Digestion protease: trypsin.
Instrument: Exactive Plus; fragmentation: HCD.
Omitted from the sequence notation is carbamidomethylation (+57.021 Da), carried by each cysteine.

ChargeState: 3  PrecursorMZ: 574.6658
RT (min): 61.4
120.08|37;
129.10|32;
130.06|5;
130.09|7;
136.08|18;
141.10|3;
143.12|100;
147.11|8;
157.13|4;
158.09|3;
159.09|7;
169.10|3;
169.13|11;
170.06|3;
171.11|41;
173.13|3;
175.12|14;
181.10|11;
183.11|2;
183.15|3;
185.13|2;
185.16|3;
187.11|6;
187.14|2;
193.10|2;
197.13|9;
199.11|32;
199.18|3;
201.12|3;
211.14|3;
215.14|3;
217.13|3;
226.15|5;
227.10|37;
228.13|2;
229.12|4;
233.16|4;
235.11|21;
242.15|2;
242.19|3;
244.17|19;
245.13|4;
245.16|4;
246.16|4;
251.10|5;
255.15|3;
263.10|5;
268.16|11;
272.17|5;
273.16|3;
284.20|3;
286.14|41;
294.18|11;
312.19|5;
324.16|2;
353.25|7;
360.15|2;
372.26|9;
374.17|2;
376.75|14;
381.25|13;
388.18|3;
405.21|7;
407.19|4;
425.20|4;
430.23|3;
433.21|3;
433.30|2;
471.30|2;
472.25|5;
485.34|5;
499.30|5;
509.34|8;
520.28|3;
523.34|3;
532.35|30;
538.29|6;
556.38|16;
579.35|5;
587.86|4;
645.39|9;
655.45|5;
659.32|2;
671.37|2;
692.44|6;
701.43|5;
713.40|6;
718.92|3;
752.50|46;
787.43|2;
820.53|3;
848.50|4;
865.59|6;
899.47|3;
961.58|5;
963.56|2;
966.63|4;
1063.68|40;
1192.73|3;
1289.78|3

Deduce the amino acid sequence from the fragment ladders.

The precursor ion (m/z 574.6658, charge 3+) has a neutral mass of 1720.976 Da.

Stepping through the y ions from the C-terminus, beginning from water plus a proton (19.018):
y1 147.11: +128.09 = K
y2 244.17: +97.06 = P
y3 372.26: +128.09 = K
y4 485.34: +113.08 = L/I
y5 556.38: +71.04 = A
y6 655.45: +99.07 = V
y7 752.50: +97.05 = P
y8 865.59: +113.09 = L/I
y9 966.63: +101.04 = T
y10 1063.68: +97.05 = P
y11 1192.73: +129.05 = E
y12 1289.78: +97.05 = P
From the end of the y ladder to the whole peptide (MH+): 432.20 = a gap, left open

The b-ion series, read from the N-terminus, with a start of 1.007 (one proton):
b2 171.11: +170.10 = perhaps A + V, or G + L/I (order unknown)
b3 286.14: +115.03 = D
b4 433.21: +147.07 = F

So far the sequence reads <170.10>DFPEPTLPVALKPK, with masses in place of the unread parts. Each L may be isoleucine.

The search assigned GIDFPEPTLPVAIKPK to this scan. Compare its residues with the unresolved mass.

GI weighs 170.106, for the gap of 170.10.
Calculated mass 1720.976 Da; observed 1720.976 Da.

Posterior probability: 0.99
Annotated peaks: 120.08 -> immonium F, 129.10 -> y1-18, 130.09 -> y1-17, 143.12 -> a2, 147.11 -> y1, 157.13 -> int(AI-28), 169.13 -> int(PV-28), 171.11 -> b2, 181.10 -> int(PT-18), 183.15 -> int(LP-28), 185.13 -> int(AI), 187.14 -> int(TL-28), 197.13 -> int(PV), 199.11 -> int(PT), 201.12 -> int(ID-28), 211.14 -> int(LP), 215.14 -> int(TL), 217.13 -> int(FP-28), 226.15 -> y2-18, 227.10 -> int(PE), 229.12 -> int(ID), 235.11 -> int(DF-28), 242.19 -> int(IK), 244.17 -> y2, 245.13 -> int(FP), 263.10 -> int(DF), 268.16 -> int(PVA), 284.20 -> int(VAI), 286.14 -> b3, 294.18 -> int(PTL-18), 312.19 -> int(PTL), 324.16 -> int(PEP), 360.15 -> int(DFP), 372.26 -> y3, 374.17 -> int(FPE), 376.75 -> y7^2, 381.25 -> int(LPVA), 405.21 -> a4, 425.20 -> int(PEPT), 433.21 -> b4, 433.30 -> y8^2, 485.34 -> y4, 509.34 -> int(PVAIK), 523.34 -> y10-18^2, 532.35 -> y10^2, 538.29 -> int(PEPTL), 556.38 -> y5, 579.35 -> int(PTLPVA), 587.86 -> y11-18^2, 645.39 -> y12^2, 655.45 -> y6, 718.92 -> y13^2, 752.50 -> y7, 865.59 -> y8, 966.63 -> y9, 1063.68 -> y10, 1192.73 -> y11, 1289.78 -> y12